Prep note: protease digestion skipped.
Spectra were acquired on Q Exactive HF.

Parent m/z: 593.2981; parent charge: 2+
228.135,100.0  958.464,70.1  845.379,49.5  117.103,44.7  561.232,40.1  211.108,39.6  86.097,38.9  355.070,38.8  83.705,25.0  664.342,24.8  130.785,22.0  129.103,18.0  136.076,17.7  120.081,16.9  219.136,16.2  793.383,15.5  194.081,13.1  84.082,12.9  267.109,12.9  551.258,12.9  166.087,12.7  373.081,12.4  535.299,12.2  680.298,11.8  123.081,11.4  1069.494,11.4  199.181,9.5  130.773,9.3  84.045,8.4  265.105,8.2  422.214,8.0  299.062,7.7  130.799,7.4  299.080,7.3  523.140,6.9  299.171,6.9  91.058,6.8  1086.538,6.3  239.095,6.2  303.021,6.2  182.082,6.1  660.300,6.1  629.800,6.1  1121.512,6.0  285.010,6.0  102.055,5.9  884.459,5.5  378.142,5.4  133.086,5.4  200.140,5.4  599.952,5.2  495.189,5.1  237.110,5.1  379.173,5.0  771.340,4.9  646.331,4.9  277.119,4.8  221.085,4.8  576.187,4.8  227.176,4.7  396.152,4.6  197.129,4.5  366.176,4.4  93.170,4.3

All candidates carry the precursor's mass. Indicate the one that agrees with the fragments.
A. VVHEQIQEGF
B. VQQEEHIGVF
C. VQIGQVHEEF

Option: C; peptide: VQIGQVHEEF.

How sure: high
Peak assignments: imm(E-H2O) (84.045), imm(L/I) (86.097), imm(E) (102.055), imm(F) (120.081), y1 (166.087), a2 (200.140), b2-NH3 (211.108), b2 (228.135), internal-HE (267.109), y2-H2O (277.119), internal-QIG (299.171), internal-VHE (366.176), internal-HEE-H2O (378.142), internal-HEE (396.152), internal-GQVH (422.214), y4 (561.232), y5 (660.300), y7 (845.379), y8 (958.464), y9-NH3 (1069.494)